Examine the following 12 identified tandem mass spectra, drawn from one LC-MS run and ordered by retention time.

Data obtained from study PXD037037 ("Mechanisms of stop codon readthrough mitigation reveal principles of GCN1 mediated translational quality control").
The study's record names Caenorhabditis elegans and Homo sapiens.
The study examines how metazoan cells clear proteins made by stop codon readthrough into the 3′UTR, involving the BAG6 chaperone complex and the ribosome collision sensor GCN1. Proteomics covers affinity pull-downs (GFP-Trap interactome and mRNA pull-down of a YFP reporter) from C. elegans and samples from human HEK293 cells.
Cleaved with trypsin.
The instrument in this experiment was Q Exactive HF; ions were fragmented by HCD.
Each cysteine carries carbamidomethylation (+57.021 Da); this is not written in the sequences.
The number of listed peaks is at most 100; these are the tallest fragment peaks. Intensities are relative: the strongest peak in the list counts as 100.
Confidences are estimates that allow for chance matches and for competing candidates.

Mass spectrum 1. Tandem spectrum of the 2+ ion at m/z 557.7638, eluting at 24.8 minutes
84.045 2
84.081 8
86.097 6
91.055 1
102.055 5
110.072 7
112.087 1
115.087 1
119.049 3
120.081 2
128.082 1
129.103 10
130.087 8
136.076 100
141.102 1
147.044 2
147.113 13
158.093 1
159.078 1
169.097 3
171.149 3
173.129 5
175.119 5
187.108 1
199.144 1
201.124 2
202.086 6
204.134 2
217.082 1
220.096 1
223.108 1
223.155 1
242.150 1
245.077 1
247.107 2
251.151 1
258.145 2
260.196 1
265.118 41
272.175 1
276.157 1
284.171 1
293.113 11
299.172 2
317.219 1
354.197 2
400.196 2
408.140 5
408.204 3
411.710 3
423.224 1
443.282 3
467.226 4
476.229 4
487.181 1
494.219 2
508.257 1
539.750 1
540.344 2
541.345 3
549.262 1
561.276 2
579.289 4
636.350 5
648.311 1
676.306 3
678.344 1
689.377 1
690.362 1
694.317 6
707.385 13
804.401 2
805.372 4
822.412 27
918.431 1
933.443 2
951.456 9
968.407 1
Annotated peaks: 147.113 = y1; 276.157 = y2; 423.224 = y3; 636.350 = y5; 707.385 = y6; 354.197 = y6^2; 822.412 = y7; 411.710 = y7^2; 951.456 = y8; 476.229 = y8^2; 293.113 = b2; 408.140 = b3; 968.407 = b8; 129.103 = y1-H2O; 130.087 = y1-NH3; 258.145 = y2-H2O; 689.377 = y6-H2O; 690.362 = y6-NH3; 804.401 = y7-H2O; 933.443 = y8-H2O; 467.226 = y8-H2O^2; 265.118 = a2; 217.082 = internal ED-CO; 245.077 = internal ED; 400.196 = internal DAGR; 84.045 = imm(E-H2O); 84.081 = imm(K-NH3); 102.055 = imm(E); 112.087 = imm(R-NH3); 120.081 = imm(F); 136.076 = imm(Y)
Peptide call: YEDAGRFEK
Estimated confidence: firm
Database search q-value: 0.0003; Source protein: CYtochrome P450 family (cyp-14a5, Q27531)

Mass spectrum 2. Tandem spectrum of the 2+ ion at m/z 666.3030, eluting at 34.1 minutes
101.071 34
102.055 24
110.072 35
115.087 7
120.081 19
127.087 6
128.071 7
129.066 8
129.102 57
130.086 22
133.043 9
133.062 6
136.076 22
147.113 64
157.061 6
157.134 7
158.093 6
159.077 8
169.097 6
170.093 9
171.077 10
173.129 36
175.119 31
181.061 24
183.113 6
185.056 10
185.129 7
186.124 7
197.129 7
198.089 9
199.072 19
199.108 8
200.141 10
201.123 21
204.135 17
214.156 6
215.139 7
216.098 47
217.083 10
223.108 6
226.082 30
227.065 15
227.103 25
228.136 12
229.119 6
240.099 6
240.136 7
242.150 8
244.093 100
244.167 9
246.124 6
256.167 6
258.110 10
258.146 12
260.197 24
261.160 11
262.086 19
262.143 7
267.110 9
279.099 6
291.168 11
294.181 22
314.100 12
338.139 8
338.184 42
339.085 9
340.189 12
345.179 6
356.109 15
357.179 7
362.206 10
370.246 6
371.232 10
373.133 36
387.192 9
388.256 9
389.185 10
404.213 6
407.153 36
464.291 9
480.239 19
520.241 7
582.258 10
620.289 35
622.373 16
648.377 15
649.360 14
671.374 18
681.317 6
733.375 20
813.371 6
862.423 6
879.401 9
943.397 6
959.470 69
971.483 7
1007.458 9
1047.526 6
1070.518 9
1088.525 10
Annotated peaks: 147.113 = y1; 404.213 = y3; 620.289 = y5; 733.375 = y6; 862.423 = y7; 959.470 = y8; 480.239 = y8^2; 1088.525 = y9; 244.093 = b2; 373.133 = b3; 129.102 = y1-H2O; 130.086 = y1-NH3; 258.146 = y2-H2O; 387.192 = y3-NH3; 226.082 = b2-H2O; 227.065 = b2-NH3; 356.109 = b3-NH3; 216.098 = a2; 340.189 = internal PEI; 101.071 = imm(Q); 102.055 = imm(E)
Peptide call: NEEPEISEQEK
Estimated confidence: firm
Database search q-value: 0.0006; Source protein: Putative neurobeachin homolog (sel-2, Q19317)

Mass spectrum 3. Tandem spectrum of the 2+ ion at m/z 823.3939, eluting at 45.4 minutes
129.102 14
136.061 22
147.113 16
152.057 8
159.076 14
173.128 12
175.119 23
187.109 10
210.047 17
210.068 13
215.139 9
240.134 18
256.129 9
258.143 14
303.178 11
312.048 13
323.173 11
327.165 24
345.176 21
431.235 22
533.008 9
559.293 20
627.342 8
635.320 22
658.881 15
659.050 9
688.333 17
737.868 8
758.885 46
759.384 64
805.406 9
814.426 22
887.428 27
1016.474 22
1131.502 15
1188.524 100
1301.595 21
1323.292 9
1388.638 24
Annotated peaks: 175.119 = y1; 303.178 = y2; 431.235 = y3; 559.293 = y4; 688.333 = y5; 759.384 = y6; 1016.474 = y8; 1131.502 = y9; 1188.524 = y10; 1301.595 = y11; 1388.638 = y12; 159.076 = b2; 258.143 = b3; 345.176 = b4; 240.134 = b3-H2O; 327.165 = b4-H2O; 187.109 = internal SV
Peptide call: ASVSLGDEQAEQQQR
Estimated confidence: firm
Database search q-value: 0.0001; Source protein: IntraMembrane Protease (IMPAS) family (imp-3, A0A0K3AUD2)

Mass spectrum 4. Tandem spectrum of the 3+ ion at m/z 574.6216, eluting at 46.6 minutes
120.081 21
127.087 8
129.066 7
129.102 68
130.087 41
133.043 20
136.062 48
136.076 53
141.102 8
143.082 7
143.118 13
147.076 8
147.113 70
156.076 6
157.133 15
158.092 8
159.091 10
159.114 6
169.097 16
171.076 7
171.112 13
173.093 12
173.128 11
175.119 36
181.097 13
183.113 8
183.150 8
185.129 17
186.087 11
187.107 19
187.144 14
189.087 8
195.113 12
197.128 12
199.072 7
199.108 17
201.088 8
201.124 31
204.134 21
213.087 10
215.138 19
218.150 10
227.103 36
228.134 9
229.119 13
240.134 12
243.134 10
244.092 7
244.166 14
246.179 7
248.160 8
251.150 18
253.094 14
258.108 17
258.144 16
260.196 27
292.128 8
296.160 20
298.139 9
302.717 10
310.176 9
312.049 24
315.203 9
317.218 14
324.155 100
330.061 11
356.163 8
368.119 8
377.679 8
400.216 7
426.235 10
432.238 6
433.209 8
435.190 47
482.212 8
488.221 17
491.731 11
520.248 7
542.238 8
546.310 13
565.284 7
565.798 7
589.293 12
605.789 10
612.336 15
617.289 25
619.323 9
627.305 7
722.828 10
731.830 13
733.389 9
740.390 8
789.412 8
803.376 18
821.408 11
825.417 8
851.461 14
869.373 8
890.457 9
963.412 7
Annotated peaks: 147.113 = y1; 260.196 = y2; 627.305 = y5; 740.390 = y6; 617.289 = b5; 377.679 = b6^2; 869.373 = b7; 435.190 = b7^2; 491.731 = b8^2; 605.789 = b10^2; 731.830 = b12^2; 129.102 = y1-H2O; 130.087 = y1-NH3; 722.828 = b12-H2O^2; 589.293 = a5
Peptide call: ERTTEHDLLDHDLK
Estimated confidence: firm
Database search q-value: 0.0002; Source protein: Inositol 1,4,5-trisphosphate receptor itr-1 (itr-1, Q9Y0A1)

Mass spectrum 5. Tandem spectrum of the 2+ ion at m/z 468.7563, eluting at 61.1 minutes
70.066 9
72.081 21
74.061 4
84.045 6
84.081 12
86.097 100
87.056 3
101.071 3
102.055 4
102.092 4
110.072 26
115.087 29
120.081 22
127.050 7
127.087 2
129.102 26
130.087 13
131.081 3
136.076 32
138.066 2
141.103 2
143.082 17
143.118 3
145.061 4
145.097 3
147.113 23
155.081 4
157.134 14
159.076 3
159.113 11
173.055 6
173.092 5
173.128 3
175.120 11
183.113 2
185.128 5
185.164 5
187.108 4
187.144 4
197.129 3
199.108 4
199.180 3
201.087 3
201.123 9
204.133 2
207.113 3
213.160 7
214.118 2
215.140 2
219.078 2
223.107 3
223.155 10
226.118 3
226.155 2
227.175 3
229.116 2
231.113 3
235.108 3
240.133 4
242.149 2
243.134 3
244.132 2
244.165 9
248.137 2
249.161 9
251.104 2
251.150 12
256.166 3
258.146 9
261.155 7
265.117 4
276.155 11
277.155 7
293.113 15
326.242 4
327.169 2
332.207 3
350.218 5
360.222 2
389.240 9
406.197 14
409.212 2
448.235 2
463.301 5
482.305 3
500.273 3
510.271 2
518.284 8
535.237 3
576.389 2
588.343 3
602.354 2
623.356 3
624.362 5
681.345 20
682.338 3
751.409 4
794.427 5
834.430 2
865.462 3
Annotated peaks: 147.113 = y1; 276.155 = y2; 389.240 = y3; 518.284 = y4; 681.345 = y5; 794.427 = y6; 865.462 = y7; 143.082 = b2; 256.166 = b3; 129.102 = y1-H2O; 130.087 = y1-NH3; 258.146 = y2-H2O; 500.273 = y4-H2O; 115.087 = a2; 406.197 = internal IYE; 535.237 = internal YEIE; 84.045 = imm(E-H2O); 84.081 = imm(K-NH3); 86.097 = imm(L/I); 102.055 = imm(E); 136.076 = imm(Y)
Peptide call: AAIYEIEK
Estimated confidence: firm
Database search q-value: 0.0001; Source protein: Zinc metalloproteinase nas-11 (nas-11, Q21432)
Likely also present: HLVILVNK (2+, m/z 468.31): 251.150 = b2; 261.155 = y2; 350.218 = b3; 360.222 = y3; 463.301 = b4; 576.389 = b5

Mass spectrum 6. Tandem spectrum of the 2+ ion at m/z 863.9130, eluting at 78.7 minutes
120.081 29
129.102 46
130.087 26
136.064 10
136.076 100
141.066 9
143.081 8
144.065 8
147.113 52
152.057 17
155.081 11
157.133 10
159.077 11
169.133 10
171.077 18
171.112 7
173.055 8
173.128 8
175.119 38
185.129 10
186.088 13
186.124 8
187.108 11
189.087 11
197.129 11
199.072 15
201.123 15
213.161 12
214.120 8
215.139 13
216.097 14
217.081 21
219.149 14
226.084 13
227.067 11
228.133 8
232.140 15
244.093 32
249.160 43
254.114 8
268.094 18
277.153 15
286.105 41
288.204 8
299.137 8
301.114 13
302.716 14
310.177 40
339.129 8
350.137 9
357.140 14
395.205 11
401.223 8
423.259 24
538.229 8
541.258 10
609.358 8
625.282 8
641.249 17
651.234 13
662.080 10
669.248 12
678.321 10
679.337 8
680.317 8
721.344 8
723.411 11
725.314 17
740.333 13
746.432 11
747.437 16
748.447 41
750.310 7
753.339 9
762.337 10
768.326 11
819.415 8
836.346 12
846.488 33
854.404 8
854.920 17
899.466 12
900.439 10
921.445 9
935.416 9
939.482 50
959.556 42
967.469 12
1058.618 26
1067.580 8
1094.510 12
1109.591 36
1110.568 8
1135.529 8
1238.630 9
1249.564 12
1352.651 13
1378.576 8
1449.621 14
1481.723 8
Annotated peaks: 147.113 = y1; 310.177 = y2; 423.259 = y3; 609.358 = y5; 723.411 = y6; 939.482 = y8; 1109.591 = y10; 1238.630 = y11; 1352.651 = y12; 217.081 = b2; 129.102 = y1-H2O; 130.087 = y1-NH3; 199.072 = b2-H2O; 286.105 = b3-H2O; 357.140 = b4-H2O; 189.087 = a2; 854.920 = precursor-H2O^2; 301.114 = internal NEG; 136.076 = imm(Y)
Peptide call: DTSANEGISENSVIYK
Estimated confidence: firm
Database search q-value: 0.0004; Source protein: MFS domain-containing protein (hrg-14, H9G2Z4)
Likely also present: EDGNETITIQGYEEK (2+, m/z 863.40): 625.282 = y5; 753.339 = y6; 967.469 = y8; 1481.723 = y13

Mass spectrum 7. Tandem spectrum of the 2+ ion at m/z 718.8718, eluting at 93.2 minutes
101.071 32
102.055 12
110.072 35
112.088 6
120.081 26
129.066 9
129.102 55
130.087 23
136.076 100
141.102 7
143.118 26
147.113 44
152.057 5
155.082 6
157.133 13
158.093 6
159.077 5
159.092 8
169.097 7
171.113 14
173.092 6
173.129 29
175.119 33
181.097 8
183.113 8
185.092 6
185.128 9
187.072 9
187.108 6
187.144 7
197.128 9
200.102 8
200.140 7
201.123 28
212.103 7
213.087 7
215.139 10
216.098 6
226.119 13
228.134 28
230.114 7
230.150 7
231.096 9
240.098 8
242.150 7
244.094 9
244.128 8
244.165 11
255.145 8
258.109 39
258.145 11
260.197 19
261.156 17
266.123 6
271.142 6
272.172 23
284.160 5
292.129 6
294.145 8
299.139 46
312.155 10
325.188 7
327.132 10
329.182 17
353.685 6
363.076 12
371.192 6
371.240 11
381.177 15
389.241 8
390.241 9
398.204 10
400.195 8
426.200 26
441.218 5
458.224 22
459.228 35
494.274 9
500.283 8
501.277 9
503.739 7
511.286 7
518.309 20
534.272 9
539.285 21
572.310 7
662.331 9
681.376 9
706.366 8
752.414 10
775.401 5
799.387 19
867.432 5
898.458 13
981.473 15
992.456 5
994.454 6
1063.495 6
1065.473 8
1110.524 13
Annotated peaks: 147.113 = y1; 261.156 = y2; 534.272 = y4; 662.331 = y5; 799.387 = y6; 400.195 = y6^2; 898.458 = y7; 312.155 = b3; 426.200 = b4; 539.285 = b5; 775.401 = b7; 1063.495 = b9; 129.102 = y1-H2O; 130.087 = y1-NH3; 244.128 = y2-NH3; 441.218 = y7-NH3^2; 294.145 = b3-H2O; 284.160 = a3; 398.204 = a4; 511.286 = a5; 101.071 = imm(Q); 110.072 = imm(H)
Peptide call: [Gln->pyro-Glu]-QSLNIVHQCLNK
Estimated confidence: firm
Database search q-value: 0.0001

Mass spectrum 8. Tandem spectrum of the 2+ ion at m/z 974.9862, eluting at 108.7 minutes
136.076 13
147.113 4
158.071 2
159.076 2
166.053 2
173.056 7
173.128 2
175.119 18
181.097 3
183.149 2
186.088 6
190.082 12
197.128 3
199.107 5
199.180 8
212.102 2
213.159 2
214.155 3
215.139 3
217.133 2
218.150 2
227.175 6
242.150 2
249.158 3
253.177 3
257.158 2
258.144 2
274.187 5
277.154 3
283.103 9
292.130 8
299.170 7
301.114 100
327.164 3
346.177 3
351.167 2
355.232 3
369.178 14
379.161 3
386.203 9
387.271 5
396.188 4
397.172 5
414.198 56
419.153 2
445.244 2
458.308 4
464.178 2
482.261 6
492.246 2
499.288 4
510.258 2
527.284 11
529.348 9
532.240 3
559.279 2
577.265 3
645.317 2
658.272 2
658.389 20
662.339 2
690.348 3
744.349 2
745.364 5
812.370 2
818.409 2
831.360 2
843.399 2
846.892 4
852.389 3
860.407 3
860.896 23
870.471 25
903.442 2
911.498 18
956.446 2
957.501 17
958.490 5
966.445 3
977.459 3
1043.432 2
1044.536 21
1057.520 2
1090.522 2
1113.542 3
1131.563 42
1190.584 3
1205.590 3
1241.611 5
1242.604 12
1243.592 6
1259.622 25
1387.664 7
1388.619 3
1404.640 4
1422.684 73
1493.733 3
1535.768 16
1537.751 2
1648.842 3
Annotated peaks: 175.119 = y1; 274.187 = y2; 387.271 = y3; 458.308 = y4; 529.348 = y5; 658.389 = y6; 870.471 = y8; 957.501 = y9; 1044.536 = y10; 1131.563 = y11; 1259.622 = y12; 1422.684 = y13; 1535.768 = y14; 1648.842 = y15; 173.056 = b2; 301.114 = b3; 414.198 = b4; 527.284 = b5; 690.348 = b6; 818.409 = b7; 257.158 = y2-NH3; 1113.542 = y11-H2O; 1241.611 = y12-H2O; 1242.604 = y12-NH3; 283.103 = b3-H2O; 396.188 = b4-H2O; 397.172 = b4-NH3; 510.258 = b5-NH3; 386.203 = a4; 499.288 = a5; 186.088 = internal GQ; 199.180 = internal LI-CO; 213.159 = internal LV; 214.155 = internal QL-CO; 227.175 = internal LI; 242.150 = internal QL; 249.158 = internal IY-CO; 277.154 = internal IY; 292.130 = internal YQ; 299.170 = internal GQL; 355.232 = internal QLI; 379.161 = internal YQS; 492.246 = internal IYQS; 136.076 = imm(Y)
Peptide call: DGQLIYQSSSPDEAALVR
Estimated confidence: firm
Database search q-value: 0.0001

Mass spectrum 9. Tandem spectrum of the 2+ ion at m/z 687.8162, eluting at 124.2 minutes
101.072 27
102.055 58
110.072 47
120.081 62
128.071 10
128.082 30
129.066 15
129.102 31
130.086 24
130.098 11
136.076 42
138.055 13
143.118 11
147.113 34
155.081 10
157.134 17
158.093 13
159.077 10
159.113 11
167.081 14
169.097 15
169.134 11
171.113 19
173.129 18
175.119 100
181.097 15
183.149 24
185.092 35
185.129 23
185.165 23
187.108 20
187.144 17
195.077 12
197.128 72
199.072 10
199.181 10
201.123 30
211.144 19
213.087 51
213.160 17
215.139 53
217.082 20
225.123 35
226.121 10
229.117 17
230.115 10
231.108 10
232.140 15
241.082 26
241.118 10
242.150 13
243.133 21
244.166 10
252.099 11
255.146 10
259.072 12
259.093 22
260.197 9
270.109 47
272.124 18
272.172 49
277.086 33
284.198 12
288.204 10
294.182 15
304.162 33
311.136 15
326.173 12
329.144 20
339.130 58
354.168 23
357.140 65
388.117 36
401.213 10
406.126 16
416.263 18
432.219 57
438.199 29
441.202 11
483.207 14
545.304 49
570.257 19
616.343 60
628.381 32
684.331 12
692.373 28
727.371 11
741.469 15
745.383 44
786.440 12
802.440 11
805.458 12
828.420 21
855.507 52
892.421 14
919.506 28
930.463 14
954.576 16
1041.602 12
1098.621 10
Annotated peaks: 175.119 = y1; 304.162 = y2; 432.219 = y3; 545.304 = y4; 616.343 = y5; 745.383 = y6; 892.421 = y7; 225.123 = b2; 354.168 = b3; 483.207 = b4; 158.093 = y1-NH3; 727.371 = y6-H2O; 828.420 = y7-CH4SO; 438.199 = y7-NH3^2; 197.128 = a2; 326.173 = a3; 388.117 = internal EEM[Oxidation]-H2O; 406.126 = internal EEM[Oxidation]; 101.072 = imm(Q); 102.055 = imm(E)
Peptide call: [Gln->pyro-Glu]-QIEEM[Oxidation]EALQER
Estimated confidence: firm
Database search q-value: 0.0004; Source protein: Protein containing ALS2cr12 (ALS2CR12) signature (ddn-1, Q95Q93)

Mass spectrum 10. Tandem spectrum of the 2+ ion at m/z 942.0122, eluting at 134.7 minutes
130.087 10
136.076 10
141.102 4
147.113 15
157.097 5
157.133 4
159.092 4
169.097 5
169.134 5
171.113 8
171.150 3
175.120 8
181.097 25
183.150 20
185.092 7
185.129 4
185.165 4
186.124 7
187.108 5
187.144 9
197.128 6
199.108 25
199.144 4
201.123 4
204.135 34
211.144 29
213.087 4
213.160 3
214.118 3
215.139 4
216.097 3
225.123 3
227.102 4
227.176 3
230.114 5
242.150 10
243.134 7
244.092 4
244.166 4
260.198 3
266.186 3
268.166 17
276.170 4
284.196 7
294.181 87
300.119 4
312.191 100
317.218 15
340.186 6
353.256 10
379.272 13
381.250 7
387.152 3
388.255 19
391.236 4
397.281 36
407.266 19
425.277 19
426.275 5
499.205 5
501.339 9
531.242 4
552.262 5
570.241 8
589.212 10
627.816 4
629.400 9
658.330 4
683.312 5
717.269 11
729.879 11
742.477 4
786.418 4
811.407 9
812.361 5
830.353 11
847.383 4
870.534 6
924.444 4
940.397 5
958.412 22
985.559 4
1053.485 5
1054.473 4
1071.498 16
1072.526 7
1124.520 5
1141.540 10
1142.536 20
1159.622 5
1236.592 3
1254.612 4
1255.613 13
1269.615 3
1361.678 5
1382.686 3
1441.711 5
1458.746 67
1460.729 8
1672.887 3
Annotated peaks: 147.113 = y1; 204.135 = y2; 317.218 = y3; 388.255 = y4; 501.339 = y5; 629.400 = y6; 742.477 = y7; 870.534 = y8; 985.559 = y9; 1159.622 = y11; 1361.678 = y13; 1458.746 = y14; 729.879 = y14^2; 786.418 = y15^2; 1672.887 = y16; 211.144 = b2; 312.191 = b3; 425.277 = b4; 811.407 = b8; 1141.540 = b11; 1254.612 = b12; 1382.686 = b13; 130.087 = y1-NH3; 186.124 = y2-H2O; 187.108 = y2-NH3; 1441.711 = y14-NH3; 294.181 = b3-H2O; 407.266 = b4-H2O; 1124.520 = b11-NH3; 1236.592 = b12-H2O; 183.150 = a2; 284.196 = a3; 397.281 = a4; 157.097 = internal PS-CO; 157.133 = internal IA-CO; 171.113 = internal IG; 181.097 = internal PT-H2O; 185.092 = internal PS; 185.129 = internal IA; 187.144 = internal TI-CO; 197.128 = internal TI-H2O; 199.108 = internal PT; 215.139 = internal TI; 216.097 = internal DQ-CO; 242.150 = internal QL; 244.092 = internal DQ; 300.119 = internal PSD; 387.152 = internal PSDS; 589.212 = internal PSDSSD
Peptide call: LPTIPSDSSDQLQIAIGK
Estimated confidence: firm
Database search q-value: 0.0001; Source protein: Nuclear anchorage protein 1 (anc-1, Q9N4M4)

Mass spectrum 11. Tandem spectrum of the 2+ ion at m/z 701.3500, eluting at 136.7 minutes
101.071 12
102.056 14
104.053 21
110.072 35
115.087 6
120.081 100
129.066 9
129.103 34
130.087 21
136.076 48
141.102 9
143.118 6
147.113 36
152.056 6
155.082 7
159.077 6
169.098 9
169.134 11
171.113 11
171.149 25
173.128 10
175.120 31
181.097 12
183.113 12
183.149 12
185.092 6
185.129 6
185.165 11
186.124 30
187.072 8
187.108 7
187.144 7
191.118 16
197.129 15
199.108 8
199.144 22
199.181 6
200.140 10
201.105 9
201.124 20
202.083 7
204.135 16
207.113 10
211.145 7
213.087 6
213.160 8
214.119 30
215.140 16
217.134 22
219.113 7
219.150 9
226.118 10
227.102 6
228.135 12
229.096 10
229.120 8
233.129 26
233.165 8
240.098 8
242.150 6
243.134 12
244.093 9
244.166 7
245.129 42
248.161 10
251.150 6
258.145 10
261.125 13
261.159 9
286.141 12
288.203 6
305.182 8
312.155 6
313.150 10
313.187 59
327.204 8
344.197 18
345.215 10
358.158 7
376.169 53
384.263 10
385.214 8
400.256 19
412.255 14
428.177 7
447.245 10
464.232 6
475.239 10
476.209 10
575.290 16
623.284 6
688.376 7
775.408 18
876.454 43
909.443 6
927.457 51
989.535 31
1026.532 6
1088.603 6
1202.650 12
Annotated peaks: 147.113 = y1; 204.135 = y2; 305.182 = y3; 927.457 = y8; 464.232 = y8^2; 1026.532 = y9; 376.169 = b3; 475.239 = b4; 129.103 = y1-H2O; 130.087 = y1-NH3; 186.124 = y2-H2O; 187.108 = y2-NH3; 909.443 = y8-H2O; 358.158 = b3-H2O; 201.105 = a2; 447.245 = a4; 313.150 = internal PTN; 344.197 = internal PFV; 623.284 = internal PTNYF; 104.053 = imm(M); 120.081 = imm(F); 136.076 = imm(Y)
Peptide call: MPFVPTNYFTGK
Estimated confidence: firm
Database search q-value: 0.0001; Source protein: Aminomethyltransferase (gcst-1, Q22968)

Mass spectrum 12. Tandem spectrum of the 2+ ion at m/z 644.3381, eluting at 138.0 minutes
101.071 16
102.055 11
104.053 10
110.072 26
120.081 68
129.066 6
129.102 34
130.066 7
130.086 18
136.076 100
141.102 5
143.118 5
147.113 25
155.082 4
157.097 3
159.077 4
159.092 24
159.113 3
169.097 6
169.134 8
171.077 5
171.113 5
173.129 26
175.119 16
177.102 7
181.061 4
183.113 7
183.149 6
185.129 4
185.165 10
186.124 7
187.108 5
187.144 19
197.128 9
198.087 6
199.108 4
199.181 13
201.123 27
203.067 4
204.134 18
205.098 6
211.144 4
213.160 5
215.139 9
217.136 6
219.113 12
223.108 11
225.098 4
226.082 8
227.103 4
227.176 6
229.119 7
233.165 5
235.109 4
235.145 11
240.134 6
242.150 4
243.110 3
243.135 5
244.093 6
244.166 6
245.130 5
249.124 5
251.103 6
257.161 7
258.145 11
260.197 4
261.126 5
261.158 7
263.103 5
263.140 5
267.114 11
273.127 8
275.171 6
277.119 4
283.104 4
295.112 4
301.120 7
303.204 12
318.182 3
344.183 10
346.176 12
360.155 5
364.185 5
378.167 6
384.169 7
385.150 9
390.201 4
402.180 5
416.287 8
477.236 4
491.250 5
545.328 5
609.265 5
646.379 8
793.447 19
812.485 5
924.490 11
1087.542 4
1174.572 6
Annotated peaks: 147.113 = y1; 204.134 = y2; 303.204 = y3; 416.287 = y4; 545.328 = y5; 646.379 = y6; 793.447 = y7; 924.490 = y8; 1087.542 = y9; 1174.572 = y10; 201.123 = b2; 364.185 = b3; 129.102 = y1-H2O; 130.086 = y1-NH3; 186.124 = y2-H2O; 187.108 = y2-NH3; 183.113 = b2-H2O; 346.176 = b3-H2O; 173.129 = a2; 157.097 = internal VG; 185.165 = internal LV-CO; 213.160 = internal LV; 215.139 = internal EL-CO; 223.108 = internal SY-CO; 243.135 = internal EL; 249.124 = internal FT; 251.103 = internal SY; 267.114 = internal YM-CO; 295.112 = internal YM; 344.183 = internal TEL; 360.155 = internal FTE-H2O; 378.167 = internal FTE; 491.250 = internal FTEL; 102.055 = imm(E); 104.053 = imm(M); 120.081 = imm(F); 136.076 = imm(Y)
Peptide call: ISYMFTELVGK
Estimated confidence: firm
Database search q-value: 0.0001; Source protein: Ectopic P granules protein 4 (epg-4, Q20123)